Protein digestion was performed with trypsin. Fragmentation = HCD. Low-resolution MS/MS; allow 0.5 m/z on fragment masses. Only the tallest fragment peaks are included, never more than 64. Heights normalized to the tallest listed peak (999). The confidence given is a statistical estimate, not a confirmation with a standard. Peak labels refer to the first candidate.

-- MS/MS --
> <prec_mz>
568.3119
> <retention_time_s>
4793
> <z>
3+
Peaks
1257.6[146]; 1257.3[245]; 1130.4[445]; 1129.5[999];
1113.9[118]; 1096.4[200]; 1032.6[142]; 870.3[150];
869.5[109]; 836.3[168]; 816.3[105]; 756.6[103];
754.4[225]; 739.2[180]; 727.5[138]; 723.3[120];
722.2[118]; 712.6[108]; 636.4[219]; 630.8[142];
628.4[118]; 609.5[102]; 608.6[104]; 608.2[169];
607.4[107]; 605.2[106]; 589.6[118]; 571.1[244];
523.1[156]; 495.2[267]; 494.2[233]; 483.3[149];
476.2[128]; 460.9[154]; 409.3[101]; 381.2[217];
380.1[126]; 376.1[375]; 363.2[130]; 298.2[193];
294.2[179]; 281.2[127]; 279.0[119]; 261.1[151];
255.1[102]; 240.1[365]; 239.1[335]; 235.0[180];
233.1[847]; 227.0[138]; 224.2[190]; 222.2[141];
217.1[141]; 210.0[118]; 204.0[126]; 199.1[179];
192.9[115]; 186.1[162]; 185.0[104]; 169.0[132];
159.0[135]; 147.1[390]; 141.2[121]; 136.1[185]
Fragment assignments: 147.1 y1 +K, 294.2 y2 +F, 381.2 y3 +S, 494.2 y4 +L, 607.4 y5 +L, 754.4 y6 +F, 869.5 y7 +D, 1032.6 y8 +Y, 1129.5 y9 +P, 1257.6 y10 +K, 722.2 y12^2 +GQ, 261.1 b2 +LF, 1096.4 b9, 605.2 b10^2 +L, 476.2 y4-18, 233.1 a2, 136.1 imm. Y, 1130.4 y9+i
Top candidate: LFGQKPYDFLLSFK (99%)